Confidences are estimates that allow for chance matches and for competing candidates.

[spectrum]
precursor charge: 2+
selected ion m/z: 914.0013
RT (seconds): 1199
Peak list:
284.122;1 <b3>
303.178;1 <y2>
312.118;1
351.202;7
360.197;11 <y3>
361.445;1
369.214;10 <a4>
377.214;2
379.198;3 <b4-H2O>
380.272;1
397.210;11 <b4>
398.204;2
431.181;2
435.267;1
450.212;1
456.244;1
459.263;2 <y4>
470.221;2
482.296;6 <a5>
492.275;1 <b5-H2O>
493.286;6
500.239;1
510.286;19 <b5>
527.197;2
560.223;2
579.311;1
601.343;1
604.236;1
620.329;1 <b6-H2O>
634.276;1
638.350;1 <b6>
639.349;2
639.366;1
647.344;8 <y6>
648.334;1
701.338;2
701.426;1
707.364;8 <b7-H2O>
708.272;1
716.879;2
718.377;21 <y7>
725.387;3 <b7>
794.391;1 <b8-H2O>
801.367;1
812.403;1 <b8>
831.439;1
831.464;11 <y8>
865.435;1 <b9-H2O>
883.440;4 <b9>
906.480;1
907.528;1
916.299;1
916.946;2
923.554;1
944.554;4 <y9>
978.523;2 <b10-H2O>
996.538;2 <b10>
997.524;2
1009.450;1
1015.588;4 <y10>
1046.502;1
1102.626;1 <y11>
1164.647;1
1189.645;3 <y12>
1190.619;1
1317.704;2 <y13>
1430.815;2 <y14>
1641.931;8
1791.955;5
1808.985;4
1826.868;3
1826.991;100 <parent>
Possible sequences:
1) EGPIIQSSALIASTVGQR, 99%
PTMs: none
Theoretical neutral mass: 1825.9898 Da
Precursor error: -0.9 ppm
Explained intensity: 76%
Cleavages seen: 13 of 17
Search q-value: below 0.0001
Protein: Chloride channel core (Amuc_0367, B2UN00)
Precursor neutral mass: 1825.988 Da

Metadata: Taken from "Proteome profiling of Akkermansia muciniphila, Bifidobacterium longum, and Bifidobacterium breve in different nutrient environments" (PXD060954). Organism: Akkermansia muciniphila ATCC BAA-835. Protein cleavage by trypsin. Data acquired on timsTOF Pro.